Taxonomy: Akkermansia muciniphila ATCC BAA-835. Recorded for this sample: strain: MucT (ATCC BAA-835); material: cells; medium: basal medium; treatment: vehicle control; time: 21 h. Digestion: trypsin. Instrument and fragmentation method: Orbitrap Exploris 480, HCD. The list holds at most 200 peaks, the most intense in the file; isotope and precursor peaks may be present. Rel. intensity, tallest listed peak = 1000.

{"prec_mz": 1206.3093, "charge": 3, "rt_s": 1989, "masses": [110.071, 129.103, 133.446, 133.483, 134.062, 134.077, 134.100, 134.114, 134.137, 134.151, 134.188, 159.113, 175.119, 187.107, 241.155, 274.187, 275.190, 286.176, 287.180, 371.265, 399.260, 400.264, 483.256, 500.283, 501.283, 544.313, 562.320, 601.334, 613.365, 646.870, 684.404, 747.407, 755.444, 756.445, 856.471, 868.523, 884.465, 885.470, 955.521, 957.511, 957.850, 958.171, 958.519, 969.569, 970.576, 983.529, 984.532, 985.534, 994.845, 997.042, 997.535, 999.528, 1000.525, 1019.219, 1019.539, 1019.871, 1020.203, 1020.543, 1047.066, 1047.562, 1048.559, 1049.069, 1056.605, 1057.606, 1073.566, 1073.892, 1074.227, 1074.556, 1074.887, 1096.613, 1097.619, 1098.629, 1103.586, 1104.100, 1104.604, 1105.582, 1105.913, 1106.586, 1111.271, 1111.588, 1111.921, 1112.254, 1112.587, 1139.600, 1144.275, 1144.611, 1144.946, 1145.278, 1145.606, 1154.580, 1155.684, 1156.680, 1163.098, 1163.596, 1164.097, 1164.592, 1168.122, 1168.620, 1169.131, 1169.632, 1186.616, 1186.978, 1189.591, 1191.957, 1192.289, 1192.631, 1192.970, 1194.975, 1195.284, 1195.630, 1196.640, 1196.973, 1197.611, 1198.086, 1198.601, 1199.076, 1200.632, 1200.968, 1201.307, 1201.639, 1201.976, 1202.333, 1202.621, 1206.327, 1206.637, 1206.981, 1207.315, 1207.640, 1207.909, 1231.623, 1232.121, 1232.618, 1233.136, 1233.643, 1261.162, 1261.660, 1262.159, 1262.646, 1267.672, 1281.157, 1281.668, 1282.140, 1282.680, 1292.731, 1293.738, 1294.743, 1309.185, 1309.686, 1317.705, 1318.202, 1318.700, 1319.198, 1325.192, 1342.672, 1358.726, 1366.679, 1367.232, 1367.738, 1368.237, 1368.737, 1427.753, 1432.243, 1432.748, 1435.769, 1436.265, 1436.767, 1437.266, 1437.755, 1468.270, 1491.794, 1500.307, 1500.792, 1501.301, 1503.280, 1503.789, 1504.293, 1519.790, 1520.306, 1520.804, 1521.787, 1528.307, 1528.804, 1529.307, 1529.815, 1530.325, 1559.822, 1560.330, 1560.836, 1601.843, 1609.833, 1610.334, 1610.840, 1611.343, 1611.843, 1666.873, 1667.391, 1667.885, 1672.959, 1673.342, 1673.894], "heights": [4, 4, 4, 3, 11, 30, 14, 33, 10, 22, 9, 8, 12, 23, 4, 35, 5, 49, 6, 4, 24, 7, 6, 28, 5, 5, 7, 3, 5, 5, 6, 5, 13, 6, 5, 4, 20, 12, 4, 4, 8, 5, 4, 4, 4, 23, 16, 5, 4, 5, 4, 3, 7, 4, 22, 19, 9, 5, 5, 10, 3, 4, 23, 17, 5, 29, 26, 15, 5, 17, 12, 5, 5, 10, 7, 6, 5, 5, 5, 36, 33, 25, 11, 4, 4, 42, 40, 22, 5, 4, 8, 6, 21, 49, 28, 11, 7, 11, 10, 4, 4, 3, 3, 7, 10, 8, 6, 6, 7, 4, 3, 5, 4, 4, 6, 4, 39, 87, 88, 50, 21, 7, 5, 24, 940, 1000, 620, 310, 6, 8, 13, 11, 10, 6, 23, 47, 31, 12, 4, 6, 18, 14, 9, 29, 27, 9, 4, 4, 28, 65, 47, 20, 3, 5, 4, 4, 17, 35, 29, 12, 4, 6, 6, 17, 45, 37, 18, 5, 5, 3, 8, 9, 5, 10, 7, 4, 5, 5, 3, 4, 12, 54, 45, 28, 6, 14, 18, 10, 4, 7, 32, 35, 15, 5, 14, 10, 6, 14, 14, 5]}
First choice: SVVLYGQHVLGEELTSRQVNDHVSTIAAIPEVR
Match probability: 99%
Modified residues: none
Elemental formula: C158H258N46O51
Calculated monoisotopic mass: 3615.9009 Da
Precursor mass error: +1.4 ppm
Intensity explained: 27%
Backbone bonds with an ion: 23 of 32
Observed mass: 3615.906 Da
Peaks accounted for: 110.071 Imm-H, 159.113 a2, 175.119 y1, 187.107 b2, 274.187 y2, 275.190 y2 iso1, 286.176 b3, 287.180 b3 iso1, 371.265 a4, 399.260 b4, 400.264 b4 iso1, 483.256 y4-NH3, 500.283 y4, 501.283 y4 iso1, 544.313 b5-H2O, 562.320 b5, 601.334 b6-H2O, 613.365 y5, 646.870 y12++, 684.404 y6, 747.407 b7, 755.444 y7, 756.445 y7 iso1, 856.471 a8, 868.523 y8, 884.465 b8, 885.470 b8 iso1, 969.569 y9, 970.576 y9 iso1, 983.529 b9, 984.532 b9 iso1, 985.534 b9 iso2, 1047.066 y19++, 1047.562 y19++ iso1, 1056.605 y10, 1057.606 y10 iso1, 1096.613 b10, 1097.619 b10 iso1, 1098.629 b10 iso2, 1105.582 b20++, 1144.275 y31+++, 1154.580 b21-NH3++, 1155.684 y11, 1156.680 y11 iso1, 1163.098 b21++, 1163.596 b21++ iso1, 1164.097 b21++ iso2, 1164.592 b21++ iso3, 1168.122 y21++, 1168.620 y21++ iso1, 1169.131 y21++ iso2, 1169.632 y21++ iso3, 1200.632 p-NH3+++, 1200.968 p-NH3+++ iso1, 1201.307 p-NH3+++ iso2, 1201.639 p-NH3+++ iso3, 1231.623 b22++, 1232.121 b22++ iso1, 1232.618 b22++ iso2, 1261.162 y23++, 1261.660 y23++ iso1, 1262.159 y23++ iso2, 1281.157 b23++, 1281.668 b23++ iso1, 1292.731 y12, 1293.738 y12 iso1, 1294.743 y12 iso2, 1309.185 y24-NH3++, 1309.686 y24-NH3++ iso1, 1317.705 y24++, 1318.202 y24++ iso1, 1318.700 y24++ iso2, 1319.198 y24++ iso3, 1358.726 y25-NH3++, 1366.679 b25-NH3++, 1367.232 y25++, 1367.738 y25++ iso1, 1368.237 y25++ iso2, 1368.737 y25++ iso3, 1435.769 y26++, 1436.265 y26++ iso1, 1436.767 y26++ iso2, 1437.266 y26++ iso3, 1519.790 y28-NH3++, 1521.787 y14, 1528.307 y28++, 1609.833 y29++